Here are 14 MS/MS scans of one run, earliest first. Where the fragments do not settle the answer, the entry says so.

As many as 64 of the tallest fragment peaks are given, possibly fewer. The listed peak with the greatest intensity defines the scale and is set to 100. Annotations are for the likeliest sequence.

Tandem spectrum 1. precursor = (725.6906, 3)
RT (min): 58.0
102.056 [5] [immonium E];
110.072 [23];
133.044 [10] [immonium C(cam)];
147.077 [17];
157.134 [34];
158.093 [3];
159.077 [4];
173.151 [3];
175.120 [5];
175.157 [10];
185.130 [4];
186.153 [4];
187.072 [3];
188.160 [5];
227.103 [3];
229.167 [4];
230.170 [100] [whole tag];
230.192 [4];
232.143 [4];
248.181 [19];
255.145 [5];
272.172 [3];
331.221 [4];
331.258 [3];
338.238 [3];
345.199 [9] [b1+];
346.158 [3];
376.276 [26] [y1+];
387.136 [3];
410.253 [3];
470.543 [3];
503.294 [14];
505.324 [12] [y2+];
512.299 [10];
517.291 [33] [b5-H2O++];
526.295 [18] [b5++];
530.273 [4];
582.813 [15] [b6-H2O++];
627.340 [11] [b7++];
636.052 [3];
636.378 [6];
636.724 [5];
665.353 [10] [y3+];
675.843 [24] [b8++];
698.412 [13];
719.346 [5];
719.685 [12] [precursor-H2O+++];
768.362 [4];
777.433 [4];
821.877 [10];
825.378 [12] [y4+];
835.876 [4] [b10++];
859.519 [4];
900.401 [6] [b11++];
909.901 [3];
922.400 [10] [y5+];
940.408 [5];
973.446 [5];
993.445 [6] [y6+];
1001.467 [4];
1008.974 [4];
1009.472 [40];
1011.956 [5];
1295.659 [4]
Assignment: (tmt)-DK(tmt)YGEMAD(-h2o)C(cam)C(cam)EK(tmt) (likely); alternatively (tmt)-DK(tmt)YGE(-h2o)MADC(cam)C(cam)EK(tmt) (unlikely)
Protein match: Albumin (ALB, P49064)
Neutral mass: 2174.050 Da

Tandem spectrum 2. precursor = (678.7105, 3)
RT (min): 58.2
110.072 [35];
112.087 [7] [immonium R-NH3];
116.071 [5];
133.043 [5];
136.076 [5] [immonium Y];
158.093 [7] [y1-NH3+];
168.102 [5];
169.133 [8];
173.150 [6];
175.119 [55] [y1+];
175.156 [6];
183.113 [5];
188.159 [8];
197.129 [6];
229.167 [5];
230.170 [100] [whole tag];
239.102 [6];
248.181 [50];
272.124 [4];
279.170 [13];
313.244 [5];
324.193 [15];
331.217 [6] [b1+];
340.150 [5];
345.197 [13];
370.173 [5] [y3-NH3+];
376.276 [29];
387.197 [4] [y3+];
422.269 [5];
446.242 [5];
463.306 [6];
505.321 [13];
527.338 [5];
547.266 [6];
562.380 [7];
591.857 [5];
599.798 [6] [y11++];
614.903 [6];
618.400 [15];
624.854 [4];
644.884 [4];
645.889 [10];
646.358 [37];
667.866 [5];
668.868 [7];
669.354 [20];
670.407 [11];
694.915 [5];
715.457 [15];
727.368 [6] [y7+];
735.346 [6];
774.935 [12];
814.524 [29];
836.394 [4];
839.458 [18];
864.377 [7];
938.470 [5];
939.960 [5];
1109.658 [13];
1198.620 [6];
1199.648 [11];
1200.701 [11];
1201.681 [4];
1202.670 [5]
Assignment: (tmt)-TIIYLNSNRPSGVPDR at M+3 (unlikely); alternatively (tmt)-TIIYLNSN(deam)RPSGVPDR at M+2 (unlikely); alternatively (tmt)-TIIYLN(deam)SNRPSGVPDR at M+2 (unlikely)
Neutral mass: 2033.110 Da (M+3 peak)

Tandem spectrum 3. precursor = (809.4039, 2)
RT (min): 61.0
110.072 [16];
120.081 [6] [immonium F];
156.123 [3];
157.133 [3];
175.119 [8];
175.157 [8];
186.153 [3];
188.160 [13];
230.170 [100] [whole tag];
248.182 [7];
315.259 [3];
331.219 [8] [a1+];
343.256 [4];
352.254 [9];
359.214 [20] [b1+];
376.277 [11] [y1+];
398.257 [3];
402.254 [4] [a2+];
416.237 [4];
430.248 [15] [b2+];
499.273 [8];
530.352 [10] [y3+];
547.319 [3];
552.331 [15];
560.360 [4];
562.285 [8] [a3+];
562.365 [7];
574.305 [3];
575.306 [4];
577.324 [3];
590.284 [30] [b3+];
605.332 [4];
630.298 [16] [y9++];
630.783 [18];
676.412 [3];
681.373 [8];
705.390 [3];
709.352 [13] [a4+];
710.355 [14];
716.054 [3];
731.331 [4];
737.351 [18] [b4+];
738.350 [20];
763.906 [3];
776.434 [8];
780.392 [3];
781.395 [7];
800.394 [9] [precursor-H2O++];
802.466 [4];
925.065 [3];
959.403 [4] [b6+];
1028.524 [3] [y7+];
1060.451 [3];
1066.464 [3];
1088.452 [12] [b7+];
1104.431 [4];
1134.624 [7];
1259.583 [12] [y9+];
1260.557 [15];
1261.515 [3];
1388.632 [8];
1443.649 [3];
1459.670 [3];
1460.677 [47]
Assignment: (tmt)-EAC(cam)FAEEGPK(tmt) and a sodium ion in place of a proton (+21.982 Da), position not fixed by the fragments (probable)
Neutral mass: 1616.793 Da

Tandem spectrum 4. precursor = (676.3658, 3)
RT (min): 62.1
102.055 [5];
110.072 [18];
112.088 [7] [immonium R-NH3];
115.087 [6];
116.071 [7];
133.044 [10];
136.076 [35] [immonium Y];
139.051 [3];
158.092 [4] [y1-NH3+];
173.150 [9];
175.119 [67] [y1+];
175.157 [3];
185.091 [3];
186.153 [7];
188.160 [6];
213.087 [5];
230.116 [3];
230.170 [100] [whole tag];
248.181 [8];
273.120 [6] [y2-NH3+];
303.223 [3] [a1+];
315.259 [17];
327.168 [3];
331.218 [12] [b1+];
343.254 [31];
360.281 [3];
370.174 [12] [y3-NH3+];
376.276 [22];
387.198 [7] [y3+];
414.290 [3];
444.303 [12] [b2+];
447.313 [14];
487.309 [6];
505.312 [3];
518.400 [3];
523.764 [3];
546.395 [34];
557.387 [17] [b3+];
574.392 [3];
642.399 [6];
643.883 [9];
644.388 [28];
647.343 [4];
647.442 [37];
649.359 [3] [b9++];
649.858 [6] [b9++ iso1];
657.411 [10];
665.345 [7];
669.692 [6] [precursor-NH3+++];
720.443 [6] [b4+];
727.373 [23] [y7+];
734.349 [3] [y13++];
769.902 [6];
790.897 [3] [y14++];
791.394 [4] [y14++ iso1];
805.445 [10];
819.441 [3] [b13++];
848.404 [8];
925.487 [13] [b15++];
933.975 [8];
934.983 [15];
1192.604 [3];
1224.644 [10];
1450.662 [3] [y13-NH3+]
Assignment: (tmt)-TIIYGNSYRPSGVPDR at M+3 (confident)
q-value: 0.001
Neutral mass: 2026.076 Da (M+3 peak)
Order not shown by the fragments: G5-R9, P10-V13, P14-D15

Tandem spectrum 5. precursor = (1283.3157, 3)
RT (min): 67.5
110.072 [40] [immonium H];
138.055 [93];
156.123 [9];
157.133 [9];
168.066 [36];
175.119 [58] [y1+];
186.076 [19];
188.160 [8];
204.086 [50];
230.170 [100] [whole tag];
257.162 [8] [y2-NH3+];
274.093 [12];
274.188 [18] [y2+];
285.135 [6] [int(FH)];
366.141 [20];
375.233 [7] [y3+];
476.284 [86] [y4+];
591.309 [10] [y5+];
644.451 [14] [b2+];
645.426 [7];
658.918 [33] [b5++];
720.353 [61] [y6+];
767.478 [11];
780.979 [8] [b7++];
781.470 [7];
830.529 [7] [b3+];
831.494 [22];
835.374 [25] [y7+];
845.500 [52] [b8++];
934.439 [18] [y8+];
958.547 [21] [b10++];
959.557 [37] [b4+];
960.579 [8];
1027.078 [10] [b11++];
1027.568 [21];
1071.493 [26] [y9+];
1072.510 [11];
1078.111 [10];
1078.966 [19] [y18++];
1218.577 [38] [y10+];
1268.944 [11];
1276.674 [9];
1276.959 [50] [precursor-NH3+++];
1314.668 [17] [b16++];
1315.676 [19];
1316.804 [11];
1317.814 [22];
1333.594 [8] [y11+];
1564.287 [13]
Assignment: (tmt)-GK(tmt)WEK(tmt)PFEPEHTTEEDFHVDEDTTVR at M+2 (confident)
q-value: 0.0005
Protein match: Serpin domain-containing protein (SERPINA4, A0ABI7Y024)
Neutral mass: 3846.925 Da (M+2 peak)
Order not shown by the fragments: G1-K2, P6-F7, P9-E10, T12-E15

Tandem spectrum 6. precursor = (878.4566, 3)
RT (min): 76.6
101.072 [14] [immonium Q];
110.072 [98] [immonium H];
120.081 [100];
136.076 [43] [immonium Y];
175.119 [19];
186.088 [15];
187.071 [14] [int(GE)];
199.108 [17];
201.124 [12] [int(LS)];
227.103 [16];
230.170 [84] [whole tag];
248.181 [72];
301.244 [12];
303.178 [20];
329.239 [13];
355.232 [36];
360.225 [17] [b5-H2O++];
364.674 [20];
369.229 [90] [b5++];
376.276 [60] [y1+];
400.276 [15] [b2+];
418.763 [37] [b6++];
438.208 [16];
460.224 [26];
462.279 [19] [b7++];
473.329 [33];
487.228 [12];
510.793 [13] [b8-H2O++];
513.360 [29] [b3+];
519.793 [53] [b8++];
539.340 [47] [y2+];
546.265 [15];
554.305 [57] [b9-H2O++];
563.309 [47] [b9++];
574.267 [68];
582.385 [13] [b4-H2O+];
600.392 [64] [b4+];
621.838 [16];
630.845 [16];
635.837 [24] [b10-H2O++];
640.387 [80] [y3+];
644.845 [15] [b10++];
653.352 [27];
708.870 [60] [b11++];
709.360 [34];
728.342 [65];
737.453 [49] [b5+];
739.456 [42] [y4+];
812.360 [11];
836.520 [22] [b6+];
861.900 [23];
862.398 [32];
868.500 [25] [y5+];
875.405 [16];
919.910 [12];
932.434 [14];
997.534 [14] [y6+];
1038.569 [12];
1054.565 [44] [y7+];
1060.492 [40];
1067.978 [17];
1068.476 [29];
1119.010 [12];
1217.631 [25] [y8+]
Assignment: (tmt)-GILSHVSDSYQYGEEVTYK(tmt) (confident)
Mass error: +2.0 ppm
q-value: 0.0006
Protein match: Sushi domain-containing protein (CFH, A0ABI7ZF47)
Neutral mass: 2632.348 Da
Order not shown by the fragments: G1-I2

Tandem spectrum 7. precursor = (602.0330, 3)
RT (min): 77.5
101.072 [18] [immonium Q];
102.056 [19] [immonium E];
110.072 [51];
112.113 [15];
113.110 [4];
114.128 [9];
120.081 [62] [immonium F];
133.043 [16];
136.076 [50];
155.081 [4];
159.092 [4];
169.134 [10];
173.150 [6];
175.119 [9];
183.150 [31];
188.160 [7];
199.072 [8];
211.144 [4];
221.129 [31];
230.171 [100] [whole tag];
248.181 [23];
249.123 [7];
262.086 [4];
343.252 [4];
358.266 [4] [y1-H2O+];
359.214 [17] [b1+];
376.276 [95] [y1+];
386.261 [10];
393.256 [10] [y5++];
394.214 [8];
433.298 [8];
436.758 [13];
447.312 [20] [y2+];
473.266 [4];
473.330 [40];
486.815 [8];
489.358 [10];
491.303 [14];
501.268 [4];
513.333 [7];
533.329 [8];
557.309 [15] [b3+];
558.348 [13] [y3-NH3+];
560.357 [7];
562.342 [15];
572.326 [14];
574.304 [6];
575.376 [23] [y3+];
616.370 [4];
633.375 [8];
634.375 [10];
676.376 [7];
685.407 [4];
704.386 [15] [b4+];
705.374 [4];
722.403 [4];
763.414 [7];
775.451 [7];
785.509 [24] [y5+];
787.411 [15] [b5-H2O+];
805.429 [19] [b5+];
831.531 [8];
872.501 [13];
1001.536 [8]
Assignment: (tmt)-EPTFTLVPIQAK(tmt) at M+2 (confident)
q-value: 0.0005
Protein match: Angiotensinogen (AGT, A0ABI7XUA2)
Neutral mass: 1803.077 Da (M+2 peak)
Order not shown by the fragments: P2-T3, L6-V7, P8-I9

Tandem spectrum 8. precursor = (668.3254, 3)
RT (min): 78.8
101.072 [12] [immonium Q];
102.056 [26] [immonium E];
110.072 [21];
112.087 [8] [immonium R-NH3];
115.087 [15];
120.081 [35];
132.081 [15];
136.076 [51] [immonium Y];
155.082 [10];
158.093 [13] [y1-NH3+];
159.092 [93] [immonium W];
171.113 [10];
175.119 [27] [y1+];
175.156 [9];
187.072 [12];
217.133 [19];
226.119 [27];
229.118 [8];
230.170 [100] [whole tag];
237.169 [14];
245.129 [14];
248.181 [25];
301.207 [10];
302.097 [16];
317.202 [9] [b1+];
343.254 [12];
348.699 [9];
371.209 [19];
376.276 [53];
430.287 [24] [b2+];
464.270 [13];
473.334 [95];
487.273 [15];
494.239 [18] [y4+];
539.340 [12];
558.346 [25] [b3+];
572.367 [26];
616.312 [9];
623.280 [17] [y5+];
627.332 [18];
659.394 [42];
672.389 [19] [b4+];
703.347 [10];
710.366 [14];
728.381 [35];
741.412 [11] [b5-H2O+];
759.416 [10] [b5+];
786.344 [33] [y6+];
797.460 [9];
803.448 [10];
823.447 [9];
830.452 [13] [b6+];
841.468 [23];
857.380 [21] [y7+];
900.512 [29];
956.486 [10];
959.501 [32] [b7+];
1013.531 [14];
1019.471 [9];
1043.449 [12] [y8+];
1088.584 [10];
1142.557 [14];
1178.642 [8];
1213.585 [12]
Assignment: (tmt)-SLQNSAEWAYESTMR at M+1 (confident)
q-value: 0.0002
Protein match: Vitellogenin domain-containing protein (APOB, A0ABI7X5H2)
Neutral mass: 2001.954 Da (M+1 peak)
Order not shown by the fragments: S12-M14

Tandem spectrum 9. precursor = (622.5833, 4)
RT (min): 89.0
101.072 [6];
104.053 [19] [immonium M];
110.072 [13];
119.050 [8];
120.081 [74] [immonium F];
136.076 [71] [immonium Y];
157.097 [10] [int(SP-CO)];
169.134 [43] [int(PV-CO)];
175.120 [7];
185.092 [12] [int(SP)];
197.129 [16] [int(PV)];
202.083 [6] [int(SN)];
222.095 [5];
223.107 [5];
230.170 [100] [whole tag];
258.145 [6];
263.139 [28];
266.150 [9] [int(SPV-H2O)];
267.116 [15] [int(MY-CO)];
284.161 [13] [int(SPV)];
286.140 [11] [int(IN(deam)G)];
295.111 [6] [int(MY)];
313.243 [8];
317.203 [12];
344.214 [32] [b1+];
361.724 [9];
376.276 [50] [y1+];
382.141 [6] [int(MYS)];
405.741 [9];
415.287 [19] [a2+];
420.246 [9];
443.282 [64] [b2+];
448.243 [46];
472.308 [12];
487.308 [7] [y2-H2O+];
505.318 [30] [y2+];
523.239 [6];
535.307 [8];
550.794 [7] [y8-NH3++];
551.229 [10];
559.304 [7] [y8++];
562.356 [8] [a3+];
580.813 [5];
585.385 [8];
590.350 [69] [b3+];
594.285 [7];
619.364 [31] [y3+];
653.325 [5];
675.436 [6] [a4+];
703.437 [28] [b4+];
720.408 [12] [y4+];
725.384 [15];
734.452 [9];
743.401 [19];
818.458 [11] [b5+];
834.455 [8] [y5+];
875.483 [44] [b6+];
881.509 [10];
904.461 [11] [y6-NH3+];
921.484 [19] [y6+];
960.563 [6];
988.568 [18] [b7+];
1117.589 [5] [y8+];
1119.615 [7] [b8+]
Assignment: (tmt)-NVFIN(deam)GIMYSPVSNTNEK(tmt) at M+1 (probable)
Protein match: Alpha-2-macroglobulin (A2M, A0ABI7YCN6)
Neutral mass: 2486.304 Da (M+1 peak)
Order not shown by the fragments: Y9-S10, P11-V12

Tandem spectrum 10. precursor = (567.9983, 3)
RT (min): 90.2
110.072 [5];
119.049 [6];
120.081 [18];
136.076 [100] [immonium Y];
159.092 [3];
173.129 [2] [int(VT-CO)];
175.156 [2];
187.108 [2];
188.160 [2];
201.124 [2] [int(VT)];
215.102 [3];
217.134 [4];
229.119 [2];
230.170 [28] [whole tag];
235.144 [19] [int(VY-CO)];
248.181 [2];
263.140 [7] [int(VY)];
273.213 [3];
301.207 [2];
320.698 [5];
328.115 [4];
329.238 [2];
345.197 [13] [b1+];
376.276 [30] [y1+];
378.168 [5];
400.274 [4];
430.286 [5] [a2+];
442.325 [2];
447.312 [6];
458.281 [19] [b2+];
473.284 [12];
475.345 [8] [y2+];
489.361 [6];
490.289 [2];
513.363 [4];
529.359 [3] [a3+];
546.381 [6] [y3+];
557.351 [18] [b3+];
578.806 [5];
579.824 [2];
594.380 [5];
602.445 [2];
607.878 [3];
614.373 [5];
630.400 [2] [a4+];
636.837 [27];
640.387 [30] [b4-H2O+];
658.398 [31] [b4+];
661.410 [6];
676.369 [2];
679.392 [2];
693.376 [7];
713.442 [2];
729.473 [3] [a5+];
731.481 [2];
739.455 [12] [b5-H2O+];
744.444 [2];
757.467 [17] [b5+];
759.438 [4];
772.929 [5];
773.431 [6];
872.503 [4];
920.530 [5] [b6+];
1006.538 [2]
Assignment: (tmt)-DLVTVYVDAVK(tmt) plus a sodium ion in place of a proton (+21.982 Da), site not determined (probable)
Protein match: Apolipoprotein A-I (APOA1, A0ABI7YH13)
Neutral mass: 1700.973 Da

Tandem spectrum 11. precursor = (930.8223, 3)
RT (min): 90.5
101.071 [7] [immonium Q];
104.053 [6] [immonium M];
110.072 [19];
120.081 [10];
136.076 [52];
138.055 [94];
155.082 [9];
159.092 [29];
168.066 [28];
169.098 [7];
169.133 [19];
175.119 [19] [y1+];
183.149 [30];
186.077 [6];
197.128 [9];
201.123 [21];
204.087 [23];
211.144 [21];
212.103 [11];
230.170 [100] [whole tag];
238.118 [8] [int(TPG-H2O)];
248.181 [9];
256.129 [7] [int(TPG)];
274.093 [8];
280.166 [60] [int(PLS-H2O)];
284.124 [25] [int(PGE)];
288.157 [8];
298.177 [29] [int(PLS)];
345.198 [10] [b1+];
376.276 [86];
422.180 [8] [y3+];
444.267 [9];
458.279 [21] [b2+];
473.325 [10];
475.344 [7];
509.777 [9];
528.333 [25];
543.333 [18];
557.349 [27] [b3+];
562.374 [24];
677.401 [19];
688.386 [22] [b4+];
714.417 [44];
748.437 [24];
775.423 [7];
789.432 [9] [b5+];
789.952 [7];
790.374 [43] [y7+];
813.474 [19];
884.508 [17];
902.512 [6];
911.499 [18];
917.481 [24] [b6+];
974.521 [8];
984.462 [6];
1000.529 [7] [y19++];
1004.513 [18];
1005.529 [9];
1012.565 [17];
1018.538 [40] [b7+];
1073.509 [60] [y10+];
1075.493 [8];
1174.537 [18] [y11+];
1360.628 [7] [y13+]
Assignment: (tmt)-DIVMTQTPLSLSVTPGEPASISC(cam)R at M+2 (probable)
Neutral mass: 2789.445 Da (M+2 peak)
Order not shown by the fragments: P8-L11, S12-V13, P15-E17, P18-I21, S22-C23

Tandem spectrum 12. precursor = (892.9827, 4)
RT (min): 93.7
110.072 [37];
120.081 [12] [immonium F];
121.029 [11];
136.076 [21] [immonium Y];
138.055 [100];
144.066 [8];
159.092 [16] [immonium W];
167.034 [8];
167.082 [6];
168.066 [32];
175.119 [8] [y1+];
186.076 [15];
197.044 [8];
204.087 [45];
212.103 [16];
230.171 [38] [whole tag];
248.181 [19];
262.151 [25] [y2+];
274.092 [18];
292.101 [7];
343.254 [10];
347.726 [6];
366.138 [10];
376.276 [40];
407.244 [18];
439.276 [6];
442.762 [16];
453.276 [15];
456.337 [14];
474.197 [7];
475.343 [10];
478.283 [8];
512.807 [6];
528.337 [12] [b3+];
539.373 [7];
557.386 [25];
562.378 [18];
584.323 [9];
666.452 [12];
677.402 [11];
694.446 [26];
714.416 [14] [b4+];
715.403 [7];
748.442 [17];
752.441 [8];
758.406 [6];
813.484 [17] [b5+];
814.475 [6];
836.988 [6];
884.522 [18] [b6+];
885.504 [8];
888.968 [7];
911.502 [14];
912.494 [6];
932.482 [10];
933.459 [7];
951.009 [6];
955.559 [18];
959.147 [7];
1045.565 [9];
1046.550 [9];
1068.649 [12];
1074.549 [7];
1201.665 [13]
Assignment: (tmt)-GLQWVADISSSGGSTYYADSVK(tmt)GRFTISR at M+2 (possible)
Neutral mass: 3567.902 Da (M+2 peak)

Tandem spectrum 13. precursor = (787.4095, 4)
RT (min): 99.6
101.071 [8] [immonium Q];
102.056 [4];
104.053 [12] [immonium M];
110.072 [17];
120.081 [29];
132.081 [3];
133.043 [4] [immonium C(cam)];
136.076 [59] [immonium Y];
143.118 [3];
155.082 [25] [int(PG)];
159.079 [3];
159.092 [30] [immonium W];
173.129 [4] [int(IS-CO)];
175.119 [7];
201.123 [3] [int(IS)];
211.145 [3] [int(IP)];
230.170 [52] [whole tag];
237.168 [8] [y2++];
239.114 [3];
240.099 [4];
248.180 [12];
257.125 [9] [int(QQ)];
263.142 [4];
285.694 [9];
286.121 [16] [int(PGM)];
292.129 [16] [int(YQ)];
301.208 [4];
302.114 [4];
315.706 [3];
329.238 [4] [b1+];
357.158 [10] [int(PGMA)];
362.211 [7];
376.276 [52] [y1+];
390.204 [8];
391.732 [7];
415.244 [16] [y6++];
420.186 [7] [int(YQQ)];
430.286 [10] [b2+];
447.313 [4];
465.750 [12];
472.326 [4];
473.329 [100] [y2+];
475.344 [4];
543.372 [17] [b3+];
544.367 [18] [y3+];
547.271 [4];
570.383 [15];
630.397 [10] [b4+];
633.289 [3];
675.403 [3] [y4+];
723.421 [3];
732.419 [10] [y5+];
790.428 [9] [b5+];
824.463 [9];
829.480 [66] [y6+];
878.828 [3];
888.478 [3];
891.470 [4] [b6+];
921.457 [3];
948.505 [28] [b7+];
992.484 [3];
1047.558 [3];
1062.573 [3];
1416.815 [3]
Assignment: (tmt)-VTISC(cam)TGIDSYVGW(ox)YQQIPGMAPK(tmt) at M+1 (confident)
Neutral mass: 3145.609 Da (M+1 peak)
Order not shown by the fragments: I8-I18

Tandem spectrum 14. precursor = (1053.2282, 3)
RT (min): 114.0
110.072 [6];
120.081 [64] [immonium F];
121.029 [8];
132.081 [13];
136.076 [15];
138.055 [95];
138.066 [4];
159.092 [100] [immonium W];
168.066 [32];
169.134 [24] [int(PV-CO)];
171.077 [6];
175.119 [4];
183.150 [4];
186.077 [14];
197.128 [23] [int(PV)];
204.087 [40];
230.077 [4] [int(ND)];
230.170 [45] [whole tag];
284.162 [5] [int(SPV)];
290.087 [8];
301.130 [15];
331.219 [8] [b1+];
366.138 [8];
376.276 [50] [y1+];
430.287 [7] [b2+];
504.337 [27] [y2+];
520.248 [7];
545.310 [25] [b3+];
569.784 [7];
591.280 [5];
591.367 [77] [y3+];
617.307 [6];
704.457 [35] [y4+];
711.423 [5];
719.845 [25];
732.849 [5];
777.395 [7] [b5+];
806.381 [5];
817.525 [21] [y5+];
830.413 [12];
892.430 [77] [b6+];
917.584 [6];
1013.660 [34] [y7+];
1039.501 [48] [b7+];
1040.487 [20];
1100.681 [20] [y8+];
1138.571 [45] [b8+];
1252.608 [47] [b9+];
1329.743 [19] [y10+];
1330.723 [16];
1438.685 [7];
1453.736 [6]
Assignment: (tmt)-TVDMTDFVNW(ox)ATSLNDSPVLISQK(tmt) at M+2 (probable)
Protein match: Complement component C9 (C9, A0ABI8A5A3)
Neutral mass: 3156.663 Da (M+2 peak)
Order not shown by the fragments: M4-T5, W10-L14, N15-D16, P18-V19

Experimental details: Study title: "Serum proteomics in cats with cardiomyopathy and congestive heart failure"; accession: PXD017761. The sample material stems from Felis catus. Sample details: material: serum. The digesting enzyme was trypsin. The peptides were measured on Q Exactive.